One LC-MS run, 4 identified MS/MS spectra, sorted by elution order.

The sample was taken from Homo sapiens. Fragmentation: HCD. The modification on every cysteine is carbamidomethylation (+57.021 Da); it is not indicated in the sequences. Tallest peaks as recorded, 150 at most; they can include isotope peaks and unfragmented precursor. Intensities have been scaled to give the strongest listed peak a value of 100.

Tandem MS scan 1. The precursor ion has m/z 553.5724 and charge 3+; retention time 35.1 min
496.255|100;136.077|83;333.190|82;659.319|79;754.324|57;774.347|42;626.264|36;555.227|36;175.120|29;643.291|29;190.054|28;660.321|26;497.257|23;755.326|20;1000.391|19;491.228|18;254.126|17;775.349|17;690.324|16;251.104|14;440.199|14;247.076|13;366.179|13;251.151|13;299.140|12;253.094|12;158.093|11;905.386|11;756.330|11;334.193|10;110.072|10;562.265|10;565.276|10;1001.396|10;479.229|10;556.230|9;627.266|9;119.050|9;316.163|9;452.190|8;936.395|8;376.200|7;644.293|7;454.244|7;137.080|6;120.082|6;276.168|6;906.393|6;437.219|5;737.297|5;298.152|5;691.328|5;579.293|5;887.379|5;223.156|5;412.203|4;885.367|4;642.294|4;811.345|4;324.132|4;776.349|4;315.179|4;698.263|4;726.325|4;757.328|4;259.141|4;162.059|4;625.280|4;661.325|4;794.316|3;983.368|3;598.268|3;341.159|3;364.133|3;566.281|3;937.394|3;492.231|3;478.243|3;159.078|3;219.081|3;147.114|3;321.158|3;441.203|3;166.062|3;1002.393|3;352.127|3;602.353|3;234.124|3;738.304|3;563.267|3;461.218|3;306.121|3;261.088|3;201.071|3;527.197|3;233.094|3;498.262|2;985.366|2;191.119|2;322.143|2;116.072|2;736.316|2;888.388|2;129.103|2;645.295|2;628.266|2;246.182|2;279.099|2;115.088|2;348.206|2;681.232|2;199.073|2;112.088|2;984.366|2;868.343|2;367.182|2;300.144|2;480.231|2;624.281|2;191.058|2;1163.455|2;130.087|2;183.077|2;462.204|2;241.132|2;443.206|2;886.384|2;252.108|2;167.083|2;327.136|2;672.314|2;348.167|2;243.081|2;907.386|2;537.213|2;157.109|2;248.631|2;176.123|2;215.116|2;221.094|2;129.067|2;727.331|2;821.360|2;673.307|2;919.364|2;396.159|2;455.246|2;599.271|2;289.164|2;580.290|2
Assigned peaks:
y1 175.120
y2 276.168
y3 333.190
y4 496.255
y4++ 248.631
y5 659.319
y6 774.347
y7 905.386
b1 190.054
b3 440.199
b4 555.227
b5 626.264
b6 754.324
b7 885.367
b8 1000.391
b9 1163.455
y1-H2O 157.109
y1-NH3 158.093
y2-NH3 259.141
y3-H2O 315.179
y3-NH3 316.163
y4-H2O 478.243
y4-NH3 479.229
y5-NH3 642.294
y5-H2O++ 321.158
y7-H2O 887.379
y12-H2O++ 726.325
b3-CH4SO 376.200
b4-CH4SO 491.228
b4-H2O 537.213
b5-CH4SO 562.265
b6-CH4SO 690.324
b6-H2O 736.316
b6-NH3 737.297
b7-NH3 868.343
b8-CH4SO 936.395
b8-NH3 983.368
a1 162.059
a3 412.203
a5 598.268
GT internal 159.078
MD-CO internal 219.081
YG internal 221.094
IH-CO internal 223.156
MD internal 247.076
DY-CO internal 251.104
IH internal 251.151
HD internal 253.094
DY internal 279.099
YY-CO internal 299.140
YGT internal 322.143
HDA internal 324.132
YY internal 327.136
IHD internal 366.179
IHDA internal 437.219
HDAQ internal 452.190
immonium H 110.072
immonium R-NH3 112.088
immonium Y 136.077
immonium Y 13C 137.080
y1 13C 176.123
b1 13C 191.058
DY-CO internal 13C 252.108
YY-CO internal 13C 300.144
y3 13C 334.193
IHD internal 13C 367.182
b3 13C 441.203
y4-NH3 13C 480.231
b4-CH4SO 13C 492.231
y4 13C 497.257
y4 13C2 498.262
b4 13C 556.230
b5-CH4SO 13C 563.267
a5 13C 599.271
b5 13C 627.266
b5 13C2 628.266
y5 13C 660.321
y5 13C2 661.325
b6-CH4SO 13C 691.328
b6-NH3 13C 738.304
b6 13C 755.326
b6 13C2 756.330
b6 13C3 757.328
y6 13C 775.349
y6 13C2 776.349
y7-H2O 13C 888.388
y7 13C 906.393
b8-CH4SO 13C 937.394
b8-NH3 13C 984.366
b8-NH3 13C2 985.366
b8 13C 1001.396
b8 13C2 1002.393
Top candidate: (+42.01)-M(+15.99)IHDAQMDYYGTR - confident
Modified residues: acetylation on the N-terminus and oxidation on M1

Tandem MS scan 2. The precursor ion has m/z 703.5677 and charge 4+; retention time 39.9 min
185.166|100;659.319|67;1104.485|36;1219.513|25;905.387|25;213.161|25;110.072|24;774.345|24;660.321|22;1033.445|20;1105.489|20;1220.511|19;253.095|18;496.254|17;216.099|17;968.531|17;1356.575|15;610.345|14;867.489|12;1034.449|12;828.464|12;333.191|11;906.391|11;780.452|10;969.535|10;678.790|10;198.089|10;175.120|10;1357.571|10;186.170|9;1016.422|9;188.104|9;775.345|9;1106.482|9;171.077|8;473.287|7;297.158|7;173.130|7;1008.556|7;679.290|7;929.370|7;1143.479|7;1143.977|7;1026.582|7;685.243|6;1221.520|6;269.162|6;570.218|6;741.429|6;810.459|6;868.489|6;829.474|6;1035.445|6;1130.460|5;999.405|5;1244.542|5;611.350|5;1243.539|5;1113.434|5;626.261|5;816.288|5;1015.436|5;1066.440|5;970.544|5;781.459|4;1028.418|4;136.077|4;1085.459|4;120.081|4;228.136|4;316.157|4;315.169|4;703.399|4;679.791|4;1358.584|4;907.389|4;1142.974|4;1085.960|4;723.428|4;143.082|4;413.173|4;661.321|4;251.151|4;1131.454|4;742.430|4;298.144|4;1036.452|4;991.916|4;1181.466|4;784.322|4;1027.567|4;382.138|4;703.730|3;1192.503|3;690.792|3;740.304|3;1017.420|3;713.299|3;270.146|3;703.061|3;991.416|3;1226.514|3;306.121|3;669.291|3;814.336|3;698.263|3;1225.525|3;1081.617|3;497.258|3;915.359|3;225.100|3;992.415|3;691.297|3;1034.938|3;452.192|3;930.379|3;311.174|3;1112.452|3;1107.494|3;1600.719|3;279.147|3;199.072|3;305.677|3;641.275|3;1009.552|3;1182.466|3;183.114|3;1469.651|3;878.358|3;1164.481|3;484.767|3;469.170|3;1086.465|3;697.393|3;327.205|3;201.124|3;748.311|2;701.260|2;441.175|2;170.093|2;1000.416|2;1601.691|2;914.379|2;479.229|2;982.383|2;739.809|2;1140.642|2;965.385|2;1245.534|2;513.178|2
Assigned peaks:
y1 175.120
y3 333.191
y4 496.254
y5 659.319
y6 774.345
y7 905.387
y8 1033.445
y9 1104.485
y10 1219.513
y11 1356.575
y11++ 678.790
y12 1469.651
y16++ 991.416
y17++ 1034.938
y18++ 1085.459
y19++ 1142.974
y20++ 1192.503
b2 213.161
b3 327.205
y4-NH3 479.229
y8-H2O 1015.436
y8-NH3 1016.422
y15-NH3++ 914.379
a2 185.166
TV-CO internal 173.130
TV-H2O internal 183.114
NT-CO internal 188.104
NT-H2O internal 198.089
TV internal 201.124
NT internal 216.099
SH internal 225.100
IN internal 228.136
IH internal 251.151
HD internal 253.095
NTV-H2O internal 297.158
NTV internal 315.169
HED internal 382.138
DTSH internal 441.175
HDAQ internal 452.192
SHED internal 469.170
HEDM internal 513.178
immonium H 110.072
immonium Y 136.077
a2 13C 186.170
y4 13C 497.258
y5 13C 660.321
y5 13C2 661.321
y11++ 13C 679.290
y11++ 13C2 679.791
y6 13C 775.345
y7 13C 906.391
y7 13C2 907.389
y16++ 13C 991.916
y16++ 13C2 992.415
y8-NH3 13C 1017.420
y8 13C 1034.449
y17++ 13C 1035.445
y18++ 13C 1085.960
y18++ 13C2 1086.465
y9 13C 1105.489
y19++ 13C 1143.479
y19++ 13C2 1143.977
y10 13C 1220.511
y10 13C2 1221.520
y11 13C 1357.571
y11 13C2 1358.584
Top candidate: VINTVDTSHEDMIHDAQMDYYGTR - confident
Modified residues: none

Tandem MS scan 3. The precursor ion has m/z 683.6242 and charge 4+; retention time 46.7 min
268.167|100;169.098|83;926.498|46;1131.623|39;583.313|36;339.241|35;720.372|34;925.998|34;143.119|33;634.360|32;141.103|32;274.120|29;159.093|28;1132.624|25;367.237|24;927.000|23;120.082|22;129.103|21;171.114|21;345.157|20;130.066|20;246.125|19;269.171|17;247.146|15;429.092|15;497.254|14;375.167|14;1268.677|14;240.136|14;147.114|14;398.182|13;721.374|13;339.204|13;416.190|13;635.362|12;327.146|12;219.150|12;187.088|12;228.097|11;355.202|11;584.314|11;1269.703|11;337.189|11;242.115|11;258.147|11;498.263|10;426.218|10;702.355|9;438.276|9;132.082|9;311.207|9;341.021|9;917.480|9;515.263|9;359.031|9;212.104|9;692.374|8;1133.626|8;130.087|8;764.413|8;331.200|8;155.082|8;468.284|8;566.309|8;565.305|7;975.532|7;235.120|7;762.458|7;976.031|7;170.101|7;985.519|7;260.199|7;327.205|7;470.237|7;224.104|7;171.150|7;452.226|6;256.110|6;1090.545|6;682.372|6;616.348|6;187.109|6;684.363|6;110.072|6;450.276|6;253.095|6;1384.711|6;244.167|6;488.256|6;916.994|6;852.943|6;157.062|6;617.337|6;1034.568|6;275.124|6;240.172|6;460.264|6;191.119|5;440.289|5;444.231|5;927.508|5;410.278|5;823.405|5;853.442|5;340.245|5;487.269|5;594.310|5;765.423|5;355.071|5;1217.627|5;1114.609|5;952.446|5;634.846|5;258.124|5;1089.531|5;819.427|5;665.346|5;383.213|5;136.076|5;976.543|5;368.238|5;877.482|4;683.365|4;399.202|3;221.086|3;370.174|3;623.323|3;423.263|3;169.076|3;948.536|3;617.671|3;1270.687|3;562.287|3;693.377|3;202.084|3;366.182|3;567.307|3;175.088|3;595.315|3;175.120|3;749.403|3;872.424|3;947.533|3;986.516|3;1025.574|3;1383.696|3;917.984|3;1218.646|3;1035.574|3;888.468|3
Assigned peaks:
y1 147.114
y2 260.199
y3 423.263
y5 634.360
y6 762.458
y8 947.533
y9 1034.568
y10 1131.623
y10++ 566.309
y11 1268.677
y11++ 634.846
y12 1383.696
y17++ 925.998
y18++ 975.532
b2 171.114
b3 258.147
b4 444.231
b5 515.263
b20++ 985.519
y1-H2O 129.103
y1-NH3 130.087
y5-NH3 617.337
y17-H2O++ 916.994
y17-NH3++ 917.480
b3-H2O 240.136
b4-H2O 426.218
b5-H2O 497.254
b6-H2O 594.310
b7-H2O 665.346
b8-H2O 764.413
a2 143.119
a5 487.269
PGS-H2O internal 224.104
PGS internal 242.115
PAV internal 268.167
SWA-H2O internal 327.146
APAV internal 339.204
SWA internal 345.157
PGSL internal 355.202
IDH internal 366.182
PAVV internal 367.237
PSGQ internal 370.174
PNY internal 375.167
PGSLI internal 468.284
PNYI internal 488.256
PGSLID internal 583.313
immonium H 110.072
immonium Y 136.076
immonium W 159.093
PAV internal 13C 269.171
PAVV internal 13C 368.238
PGSLID internal 13C 584.314
b6-H2O 13C 595.315
y5 13C 635.362
b8-H2O 13C 765.423
y17-NH3++ 13C 917.984
y17++ 13C 926.498
y17++ 13C2 927.000
y17++ 13C3 927.508
y8 13C 948.536
y18++ 13C 976.031
y9 13C 1035.574
y10 13C 1132.624
y10 13C2 1133.626
Top candidate: AVSWAPAVVPGSLIDHPSGQKPNYIK - confident
Modified residues: none

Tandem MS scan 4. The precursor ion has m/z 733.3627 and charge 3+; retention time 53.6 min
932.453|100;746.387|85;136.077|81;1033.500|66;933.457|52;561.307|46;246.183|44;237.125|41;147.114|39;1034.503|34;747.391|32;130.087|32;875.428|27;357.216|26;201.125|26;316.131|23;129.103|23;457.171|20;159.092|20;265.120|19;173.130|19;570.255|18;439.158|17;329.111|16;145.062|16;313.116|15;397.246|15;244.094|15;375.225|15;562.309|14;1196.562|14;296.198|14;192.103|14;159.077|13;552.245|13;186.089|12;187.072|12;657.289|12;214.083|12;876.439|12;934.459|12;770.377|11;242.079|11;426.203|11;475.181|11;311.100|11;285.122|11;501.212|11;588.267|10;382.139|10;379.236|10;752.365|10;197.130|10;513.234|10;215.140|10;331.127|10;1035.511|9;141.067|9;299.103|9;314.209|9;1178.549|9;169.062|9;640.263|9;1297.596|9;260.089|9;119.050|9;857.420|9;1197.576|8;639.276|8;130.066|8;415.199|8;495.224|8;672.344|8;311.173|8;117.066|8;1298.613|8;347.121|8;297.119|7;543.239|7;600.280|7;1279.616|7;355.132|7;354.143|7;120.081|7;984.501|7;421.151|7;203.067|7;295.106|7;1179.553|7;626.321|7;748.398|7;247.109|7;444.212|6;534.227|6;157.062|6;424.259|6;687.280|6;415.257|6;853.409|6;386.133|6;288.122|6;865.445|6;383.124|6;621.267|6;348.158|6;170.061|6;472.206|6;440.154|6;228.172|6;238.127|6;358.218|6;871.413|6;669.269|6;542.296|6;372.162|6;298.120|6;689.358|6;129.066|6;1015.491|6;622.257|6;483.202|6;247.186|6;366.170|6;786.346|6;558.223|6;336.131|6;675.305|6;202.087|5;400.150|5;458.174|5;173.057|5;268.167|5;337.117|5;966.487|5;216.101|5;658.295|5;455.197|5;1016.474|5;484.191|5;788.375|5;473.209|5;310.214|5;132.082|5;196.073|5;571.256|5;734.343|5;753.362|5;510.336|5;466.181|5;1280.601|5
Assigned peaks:
y1 147.114
y2 246.183
y3 375.225
y4 561.307
y6 746.387
y7 875.428
y8 932.453
y9 1033.500
y10 1196.562
b2 145.062
b4 347.121
b6 475.181
b7 588.267
b8 675.305
y1-H2O 129.103
y1-NH3 130.087
y2-H2O 228.172
y3-H2O 357.216
y5-NH3 672.344
y7-H2O 857.420
y9-H2O 1015.491
y9-NH3 1016.474
y10-H2O 1178.549
b3-H2O 214.083
b4-H2O 329.111
b5-H2O 386.133
b6-H2O 457.171
b7-H2O 570.255
b8-H2O 657.289
b9-H2O 770.377
b11-H2O 984.501
a2 117.066
GA internal 129.066
TG-H2O internal 141.067
TG internal 159.077
GE-H2O internal 169.062
DG internal 173.057
IS-CO internal 173.130
GQ internal 186.089
GE internal 187.072
LT-H2O internal 197.130
IS internal 201.125
SD internal 203.067
LT internal 215.140
TY-CO internal 237.125
SDG-H2O internal 242.079
DGA internal 244.094
TY-H2O internal 247.109
SDG internal 260.089
TY internal 265.120
TGE internal 288.122
ISL-H2O internal 296.198
WE-H2O internal 298.120
ISL internal 314.209
WE internal 316.131
SDGA internal 331.127
TYT-H2O internal 348.158
TYT internal 366.170
WEV internal 415.199
SLLT internal 415.257
EGQW internal 501.212
immonium Y 136.077
immonium W 159.092
TY-CO internal 13C 238.127
y2 13C 247.186
y3-H2O 13C 358.218
b6-H2O 13C 458.174
y4 13C 562.309
b7-H2O 13C 571.256
b8-H2O 13C 658.295
y6 13C 747.391
y6 13C2 748.398
y8 13C 933.457
y8 13C2 934.459
y9 13C 1034.503
y9 13C2 1035.511
y10-H2O 13C 1179.553
y10 13C 1197.576
Top candidate: GSSDGAISLLTYTGEGQWEVK - confident
Modified residues: none